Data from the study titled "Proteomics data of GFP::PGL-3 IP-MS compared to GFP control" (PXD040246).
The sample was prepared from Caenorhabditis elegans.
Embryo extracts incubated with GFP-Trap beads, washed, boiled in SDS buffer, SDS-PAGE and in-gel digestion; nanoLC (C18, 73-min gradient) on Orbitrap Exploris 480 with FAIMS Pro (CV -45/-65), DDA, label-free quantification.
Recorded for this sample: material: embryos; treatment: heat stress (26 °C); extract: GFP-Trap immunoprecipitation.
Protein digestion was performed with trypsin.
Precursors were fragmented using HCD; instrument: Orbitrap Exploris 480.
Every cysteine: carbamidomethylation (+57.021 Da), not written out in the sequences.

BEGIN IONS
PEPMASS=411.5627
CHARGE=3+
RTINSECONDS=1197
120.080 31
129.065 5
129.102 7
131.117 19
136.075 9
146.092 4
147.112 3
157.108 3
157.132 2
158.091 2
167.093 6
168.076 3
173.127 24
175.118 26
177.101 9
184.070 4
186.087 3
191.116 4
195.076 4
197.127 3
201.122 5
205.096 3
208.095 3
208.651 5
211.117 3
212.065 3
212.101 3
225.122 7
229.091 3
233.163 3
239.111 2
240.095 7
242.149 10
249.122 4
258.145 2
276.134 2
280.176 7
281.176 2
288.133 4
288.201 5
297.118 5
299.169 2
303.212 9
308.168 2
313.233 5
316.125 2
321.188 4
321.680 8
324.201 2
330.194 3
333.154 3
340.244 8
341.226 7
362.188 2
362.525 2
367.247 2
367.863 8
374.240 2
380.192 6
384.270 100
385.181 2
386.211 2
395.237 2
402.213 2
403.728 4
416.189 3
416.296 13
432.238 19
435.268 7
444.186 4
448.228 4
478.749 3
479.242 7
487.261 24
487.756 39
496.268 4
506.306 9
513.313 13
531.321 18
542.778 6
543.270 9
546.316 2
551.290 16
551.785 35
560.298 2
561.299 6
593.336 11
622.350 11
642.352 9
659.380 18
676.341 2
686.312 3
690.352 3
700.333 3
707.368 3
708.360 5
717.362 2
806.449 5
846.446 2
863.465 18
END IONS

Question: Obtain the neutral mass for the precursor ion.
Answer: 1231.666 Da, obtained as 3 × (m/z − 1.00728).

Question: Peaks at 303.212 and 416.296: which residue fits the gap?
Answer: Here the gap is 113.084, a match for leucine or isoleucine (L/I) with its residue mass of 113.084.

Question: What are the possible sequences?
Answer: {"IQQGFQDLKR": "99%"}

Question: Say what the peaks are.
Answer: 175.118 y_1 +R, 303.212 y_2 +K, 416.296 y_3 +L, 208.651 y_3²⁺, 531.321 y_4 +D, 659.380 y_5 +Q, 330.194 y_5²⁺, 806.449 y_6 +F, 403.728 y_6²⁺, 863.465 y_7 +G, 432.238 y_7²⁺, 496.268 y_8²⁺ +Q, 560.298 y_9²⁺ +Q, 242.149 b_2 +IQ, 157.108 y_1-H2O, 158.091 y_1-NH3, 513.313 y_4-H2O, 642.352 y_5-NH3, 321.188 y_5-H2O²⁺, 321.680 y_5-NH3²⁺, 846.446 y_7-NH3, 487.261 y_8-H2O²⁺, 487.756 y_8-NH3²⁺, 551.290 y_9-H2O²⁺, 551.785 y_9-NH3²⁺, 225.122 b_2-NH3, 177.101 GF-CO internal, 186.087 QG internal, 205.096 GF internal, 276.134 FQ internal, 333.154 QGF internal, 120.080 imm(F)

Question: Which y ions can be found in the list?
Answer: y1, y2, y3, y4, y5, y6, y7, y8 and y9.

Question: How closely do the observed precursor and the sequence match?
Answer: -0.8 ppm, based on a calculated m/z of 411.5630.

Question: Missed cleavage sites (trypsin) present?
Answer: missed=1; after K9.